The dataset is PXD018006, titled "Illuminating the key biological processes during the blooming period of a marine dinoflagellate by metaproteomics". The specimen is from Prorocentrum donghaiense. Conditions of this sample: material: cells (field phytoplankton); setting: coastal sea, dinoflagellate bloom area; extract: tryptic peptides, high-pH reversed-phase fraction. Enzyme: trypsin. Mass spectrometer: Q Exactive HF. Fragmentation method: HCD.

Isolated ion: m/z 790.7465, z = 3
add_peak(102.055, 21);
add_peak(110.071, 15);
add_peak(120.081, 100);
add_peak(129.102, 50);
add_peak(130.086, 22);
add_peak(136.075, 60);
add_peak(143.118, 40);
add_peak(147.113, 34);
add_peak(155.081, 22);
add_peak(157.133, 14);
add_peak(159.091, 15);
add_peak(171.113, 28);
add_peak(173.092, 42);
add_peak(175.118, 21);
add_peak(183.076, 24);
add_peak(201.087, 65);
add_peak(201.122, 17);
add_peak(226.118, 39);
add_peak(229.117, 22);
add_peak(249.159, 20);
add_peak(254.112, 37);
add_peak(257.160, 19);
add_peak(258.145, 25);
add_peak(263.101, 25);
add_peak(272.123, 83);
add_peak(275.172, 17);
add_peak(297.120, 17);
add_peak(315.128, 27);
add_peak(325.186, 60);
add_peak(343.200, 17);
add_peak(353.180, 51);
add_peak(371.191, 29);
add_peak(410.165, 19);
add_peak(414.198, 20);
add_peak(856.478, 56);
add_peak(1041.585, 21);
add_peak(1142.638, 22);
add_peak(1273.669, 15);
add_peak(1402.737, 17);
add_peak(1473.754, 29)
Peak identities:
y1 +K 147.113
y2 +Q 275.172
y7 856.478
y9 +GK 1041.585
y10 +T 1142.638
y11 +M 1273.669
y12 +E 1402.737
y13 +A 1473.754
b2 +EA 201.087
b3 +A 272.123
b4 +V 371.191
y1-H2O 129.102
y1-NH3 130.086
y2-H2O 257.160
y2-NH3 258.145
b2-H2O 183.076
b3-H2O 254.112
b4-H2O 353.180
a1 102.055
a2 173.092
a4 343.200
internal AV-CO 143.118
internal AV 171.113
internal VE-CO 201.122
internal VE 229.117
internal ENA-H2O 297.120
internal ENA 315.128
internal VENA 414.198
Candidate: EAAVVENALAEMTGKPLEEIQK (prob. 99%)
Mods: none | Calculated mass: 2369.2148 Da | Precursor error: +1.2 ppm | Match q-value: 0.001 | From protein: ATP-dependent Clp protease proteolytic subunit (PCOR1329_LOCUS56612, A0ABN9VEF0) | Observed mass: 2369.218 Da